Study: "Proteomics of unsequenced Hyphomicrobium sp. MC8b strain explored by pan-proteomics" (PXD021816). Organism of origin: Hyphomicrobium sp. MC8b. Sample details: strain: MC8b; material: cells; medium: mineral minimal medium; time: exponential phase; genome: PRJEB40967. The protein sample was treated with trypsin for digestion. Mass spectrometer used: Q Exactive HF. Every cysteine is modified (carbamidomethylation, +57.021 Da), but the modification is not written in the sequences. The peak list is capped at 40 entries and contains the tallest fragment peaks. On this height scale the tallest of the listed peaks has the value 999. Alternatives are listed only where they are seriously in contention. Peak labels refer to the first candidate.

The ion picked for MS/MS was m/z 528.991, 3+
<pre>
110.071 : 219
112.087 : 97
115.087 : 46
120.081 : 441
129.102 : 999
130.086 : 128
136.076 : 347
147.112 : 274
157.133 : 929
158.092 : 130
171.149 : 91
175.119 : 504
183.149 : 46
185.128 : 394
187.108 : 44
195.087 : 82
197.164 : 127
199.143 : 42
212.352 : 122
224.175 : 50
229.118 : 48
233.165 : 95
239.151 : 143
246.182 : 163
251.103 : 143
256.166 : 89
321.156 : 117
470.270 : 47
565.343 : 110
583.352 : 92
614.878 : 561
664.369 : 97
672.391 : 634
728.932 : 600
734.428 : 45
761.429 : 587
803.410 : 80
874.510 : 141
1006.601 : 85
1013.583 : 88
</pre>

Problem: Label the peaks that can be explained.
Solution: 112.09 Imm-R-NH3, 136.08 Imm-Y, 158.09 y1-NH3, 175.12 y1, 224.18 b2-H2O, 229.12 LN(deam) internal, 321.16 y2-NH3, 565.34 y10^2, 614.88 y11^2, 664.37 y6, 672.39 y12^2, 728.93 y13^2, 761.43 y7

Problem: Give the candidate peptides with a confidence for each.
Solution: KLN(deam)VIRVPGVGLYR (firm)

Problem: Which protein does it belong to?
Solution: Agmatine deiminase (HYPDE_40048, N0B9H7, Hyphomicrobium denitrificans), residues 272 to 285.

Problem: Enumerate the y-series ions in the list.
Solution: y1, y6, y7, y10, y11, y12 and y13.